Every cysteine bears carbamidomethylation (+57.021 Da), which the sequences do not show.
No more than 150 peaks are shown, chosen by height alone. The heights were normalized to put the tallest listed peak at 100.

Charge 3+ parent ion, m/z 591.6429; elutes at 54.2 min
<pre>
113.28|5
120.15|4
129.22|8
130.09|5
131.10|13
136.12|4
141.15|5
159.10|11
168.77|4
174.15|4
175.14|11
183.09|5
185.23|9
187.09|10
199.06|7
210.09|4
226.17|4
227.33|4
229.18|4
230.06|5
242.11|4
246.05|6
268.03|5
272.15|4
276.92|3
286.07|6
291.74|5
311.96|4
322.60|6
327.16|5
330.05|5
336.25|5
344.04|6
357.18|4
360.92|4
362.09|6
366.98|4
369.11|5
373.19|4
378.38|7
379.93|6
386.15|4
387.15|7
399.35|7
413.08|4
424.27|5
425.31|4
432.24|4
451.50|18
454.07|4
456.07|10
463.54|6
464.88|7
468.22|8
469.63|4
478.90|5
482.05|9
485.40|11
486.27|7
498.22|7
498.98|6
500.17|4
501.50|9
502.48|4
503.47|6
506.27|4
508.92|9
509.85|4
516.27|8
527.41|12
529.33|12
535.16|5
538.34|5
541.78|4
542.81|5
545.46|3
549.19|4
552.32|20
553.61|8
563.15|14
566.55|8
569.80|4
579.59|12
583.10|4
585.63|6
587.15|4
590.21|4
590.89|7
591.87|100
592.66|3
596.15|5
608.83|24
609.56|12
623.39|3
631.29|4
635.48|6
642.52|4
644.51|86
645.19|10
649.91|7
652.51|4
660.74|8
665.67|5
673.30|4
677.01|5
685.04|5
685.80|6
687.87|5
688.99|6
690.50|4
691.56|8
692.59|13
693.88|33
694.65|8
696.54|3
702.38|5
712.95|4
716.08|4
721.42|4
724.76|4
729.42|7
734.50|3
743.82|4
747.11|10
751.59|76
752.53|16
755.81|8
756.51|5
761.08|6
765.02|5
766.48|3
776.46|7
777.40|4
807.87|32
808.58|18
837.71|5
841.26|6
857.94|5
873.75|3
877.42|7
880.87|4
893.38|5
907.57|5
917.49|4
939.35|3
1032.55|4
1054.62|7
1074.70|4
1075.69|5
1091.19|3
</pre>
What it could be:
  GTLDVALSDEELAQRR [99%]
Chemical formula: C73H125N23O28
Theoretical neutral mass: 1771.9064 Da
Error: +0.2 ppm
Bonds covered: 9 of 15
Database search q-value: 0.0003
Protein: Dihydroxy-acid dehydratase (ilvD, A0A1P8QVI2)
Species: Methylorubrum extorquens
Precursor neutral mass: 1771.907 Da
Order not fixed by the main ion series: G1-T2, E10-R15
Ions assigned: 644.51 -> y11++, 751.59 -> y13++, 693.88 -> y12++, 807.87 -> y14++, 608.83 -> y10++, 552.32 -> y9++, 451.50 -> y7++, 131.10 -> a2, 529.33 -> a6, 175.14 -> y1, 159.10 -> b2, 508.92 -> y8++, 501.50 -> b10++ or y13+++, 468.22 -> b5-H2O, 387.15 -> b4, 272.15 -> b3

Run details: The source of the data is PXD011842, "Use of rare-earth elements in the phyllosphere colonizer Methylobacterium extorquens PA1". Species of origin: Methylorubrum extorquens PA1. The sample: strain: PA1; material: bacterial cells. Proteins were cut into peptides with trypsin. Instrument: Orbitrap Fusion, HCD. Fragments were measured at unit resolution, so match them within 0.5 m/z.